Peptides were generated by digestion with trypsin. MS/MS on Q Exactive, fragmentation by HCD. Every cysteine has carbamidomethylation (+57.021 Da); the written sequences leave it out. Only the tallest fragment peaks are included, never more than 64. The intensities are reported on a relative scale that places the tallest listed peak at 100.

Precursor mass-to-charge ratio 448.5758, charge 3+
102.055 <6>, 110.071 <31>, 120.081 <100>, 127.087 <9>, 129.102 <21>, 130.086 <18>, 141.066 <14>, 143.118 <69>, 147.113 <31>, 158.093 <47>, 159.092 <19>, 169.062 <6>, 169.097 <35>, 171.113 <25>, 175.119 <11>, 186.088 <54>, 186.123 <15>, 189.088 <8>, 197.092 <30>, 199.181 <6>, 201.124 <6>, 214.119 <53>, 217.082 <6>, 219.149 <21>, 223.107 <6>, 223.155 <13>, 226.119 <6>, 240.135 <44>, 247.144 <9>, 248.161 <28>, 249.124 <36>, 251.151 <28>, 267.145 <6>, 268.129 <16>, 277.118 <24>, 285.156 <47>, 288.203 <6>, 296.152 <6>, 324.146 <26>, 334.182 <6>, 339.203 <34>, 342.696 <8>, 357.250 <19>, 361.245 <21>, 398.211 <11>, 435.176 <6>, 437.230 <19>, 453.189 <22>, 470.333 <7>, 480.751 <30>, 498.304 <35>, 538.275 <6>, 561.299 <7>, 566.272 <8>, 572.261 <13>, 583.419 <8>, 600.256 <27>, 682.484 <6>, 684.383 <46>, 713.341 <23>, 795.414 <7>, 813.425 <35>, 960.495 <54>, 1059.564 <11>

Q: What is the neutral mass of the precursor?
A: The expression (m/z − 1.00728) × 3 evaluates to 1342.706 Da.

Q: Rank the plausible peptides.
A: VNAVFEWHITK
Match probability: 99%

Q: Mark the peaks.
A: y1 = 147.113 | y2 = 248.161 | y3 = 361.245 | y4 = 498.304 | y5 = 684.383 | y5(2+) = 342.696 | y6 = 813.425 | y7 = 960.495 | y7(2+) = 480.751 | y8 = 1059.564 | b2 = 214.119 | b3 = 285.156 | y1-H2O = 129.102 | y1-NH3 = 130.086 | y5-NH3(2+) = 334.182 | y6-H2O = 795.414 | y6-H2O(2+) = 398.211 | b2-NH3 = 197.092 | b3-H2O = 267.145 | b3-NH3 = 268.129 | a2 = 186.123 | internal AV-CO = 143.118 | internal NA-CO = 158.093 | internal AV = 171.113 | internal NA = 186.088 | internal VF-CO = 219.149 | internal HI-CO = 223.155 | internal VF = 247.144 | internal FE-CO = 249.124 | internal HI = 251.151 | internal FE = 277.118 | internal WH-CO = 296.152 | internal WH = 324.146 | internal EWH-H2O = 435.176 | internal WHI = 437.230 | internal EWH = 453.189 | internal WHIT = 538.275 | internal EWHI = 566.272 | internal FEWH = 600.256 | imm. E = 102.055 | imm. H = 110.071 | imm. F = 120.081 | imm. W = 159.092

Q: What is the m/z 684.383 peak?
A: m/z 684.383 is assigned as y5, that is, the last 5 residues (WHITK), charge 1+.